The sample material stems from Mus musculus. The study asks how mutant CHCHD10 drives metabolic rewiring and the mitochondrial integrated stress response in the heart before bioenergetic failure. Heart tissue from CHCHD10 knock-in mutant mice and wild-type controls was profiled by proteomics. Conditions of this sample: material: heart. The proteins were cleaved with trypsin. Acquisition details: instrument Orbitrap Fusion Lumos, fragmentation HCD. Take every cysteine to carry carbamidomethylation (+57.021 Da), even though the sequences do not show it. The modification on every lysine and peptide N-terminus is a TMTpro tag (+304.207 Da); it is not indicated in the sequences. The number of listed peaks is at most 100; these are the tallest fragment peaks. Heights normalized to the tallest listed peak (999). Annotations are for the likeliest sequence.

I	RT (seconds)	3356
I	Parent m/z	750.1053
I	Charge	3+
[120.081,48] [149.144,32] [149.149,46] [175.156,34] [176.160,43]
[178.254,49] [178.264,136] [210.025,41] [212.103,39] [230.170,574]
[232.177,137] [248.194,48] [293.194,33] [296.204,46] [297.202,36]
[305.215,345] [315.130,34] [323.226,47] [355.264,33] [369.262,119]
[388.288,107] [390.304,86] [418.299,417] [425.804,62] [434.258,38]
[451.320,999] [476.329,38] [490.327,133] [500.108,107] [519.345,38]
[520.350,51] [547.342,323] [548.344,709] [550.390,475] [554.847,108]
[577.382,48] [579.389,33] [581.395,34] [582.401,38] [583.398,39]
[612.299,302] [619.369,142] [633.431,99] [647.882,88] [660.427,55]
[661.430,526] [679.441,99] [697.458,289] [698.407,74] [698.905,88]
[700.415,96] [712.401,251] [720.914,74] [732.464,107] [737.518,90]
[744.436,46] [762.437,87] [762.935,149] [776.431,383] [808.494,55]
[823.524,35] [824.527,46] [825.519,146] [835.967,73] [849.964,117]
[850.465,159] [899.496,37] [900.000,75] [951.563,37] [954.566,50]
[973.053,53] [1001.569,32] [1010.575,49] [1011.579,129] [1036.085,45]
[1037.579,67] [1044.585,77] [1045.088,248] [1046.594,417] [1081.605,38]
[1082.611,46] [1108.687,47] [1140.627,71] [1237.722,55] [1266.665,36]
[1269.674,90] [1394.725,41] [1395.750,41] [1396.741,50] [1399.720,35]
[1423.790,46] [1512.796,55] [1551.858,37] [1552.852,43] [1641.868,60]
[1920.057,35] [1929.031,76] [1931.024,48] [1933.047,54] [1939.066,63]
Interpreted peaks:
451.32,y1 +K
550.39,y2 +V
697.46,y3 +F
825.52,y4 +Q
954.57,y5 +E
1011.58,y6 +G
1140.63,y7 +E
1269.67,y8 +E
737.52,b1 +K
369.26,b1++
425.80,b2++ +L
490.33,b3++ +E
1108.69,b4 +E
554.85,b4++
1237.72,b5 +E
619.37,b5++
647.88,b6++ +G
1423.79,b7 +E
712.40,b7++
1551.86,b8 +Q
776.43,b8++
849.96,b9++ +F
899.50,b10++ +V
808.49,y4-NH3
744.44,p-NH3+++
315.13,int(GEQ)
120.08,imm. F
305.22,intact tag
850.47,b9++ 13C
900.00,b10++ 13C
1552.85,b8 13C
Call: KLEEEGEQFVK [near certain]
Molecular formula: C83[13C]21H169N17[15N]6O30
Theoretical neutral mass: 2247.2932 Da
Precursor error: +0.4 ppm
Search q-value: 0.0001
Observed mass: 2247.294 Da
Order not shown by the fragments: none